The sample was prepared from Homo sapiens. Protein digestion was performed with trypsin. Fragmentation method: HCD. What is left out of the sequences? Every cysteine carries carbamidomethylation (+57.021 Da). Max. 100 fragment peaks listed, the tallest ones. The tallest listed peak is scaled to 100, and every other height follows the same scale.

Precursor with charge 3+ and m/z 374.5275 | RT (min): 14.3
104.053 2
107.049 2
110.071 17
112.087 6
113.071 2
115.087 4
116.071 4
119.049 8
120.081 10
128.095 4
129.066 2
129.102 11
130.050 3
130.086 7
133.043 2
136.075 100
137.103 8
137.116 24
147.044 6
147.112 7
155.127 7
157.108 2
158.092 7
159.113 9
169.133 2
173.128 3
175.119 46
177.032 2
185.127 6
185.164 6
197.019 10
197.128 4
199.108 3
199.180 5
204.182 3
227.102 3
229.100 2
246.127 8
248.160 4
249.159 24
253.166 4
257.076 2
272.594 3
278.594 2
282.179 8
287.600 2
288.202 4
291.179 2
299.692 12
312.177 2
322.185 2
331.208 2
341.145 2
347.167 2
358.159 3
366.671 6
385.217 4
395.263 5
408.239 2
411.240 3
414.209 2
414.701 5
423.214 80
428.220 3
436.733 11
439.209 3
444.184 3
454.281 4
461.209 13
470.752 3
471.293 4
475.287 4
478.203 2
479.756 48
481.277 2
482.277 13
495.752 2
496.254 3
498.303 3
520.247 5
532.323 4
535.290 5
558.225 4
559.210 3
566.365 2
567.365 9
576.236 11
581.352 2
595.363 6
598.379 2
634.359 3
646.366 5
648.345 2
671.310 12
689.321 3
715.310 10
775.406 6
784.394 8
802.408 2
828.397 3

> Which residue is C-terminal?
R, arginine.

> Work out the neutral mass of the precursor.
Neutral mass = 3 × (m/z − 1.00728) = 1120.561 Da.

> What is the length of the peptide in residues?
Residue count: 9.

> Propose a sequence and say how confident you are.
YIIRDNGDR, probability 99%

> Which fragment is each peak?
imm R-NH3 (112.09); imm Y (136.08); y1-H2O (157.11); y1-NH3 (158.09); y1 (175.12); a2 (249.16); y3 (347.17); y6-NH3++ (358.16); y6++ (366.67); internal IRD (385.22); y7-H2O++ (414.21); y7-NH3++ (414.70); y7++ (423.21); y4-NH3 (444.18); y4 (461.21); y8-H2O++ (470.75); y8++ (479.76); internal IIRD (498.30); y5-H2O (558.23); y5-NH3 (559.21); y5 (576.24); y6-NH3 (715.31); b6 (775.41); y7-NH3 (828.40)

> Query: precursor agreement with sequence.
Taking 374.5281 as the calculated m/z, the error equals -1.6 ppm.

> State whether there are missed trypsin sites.
Yes: after R4 (1 in all).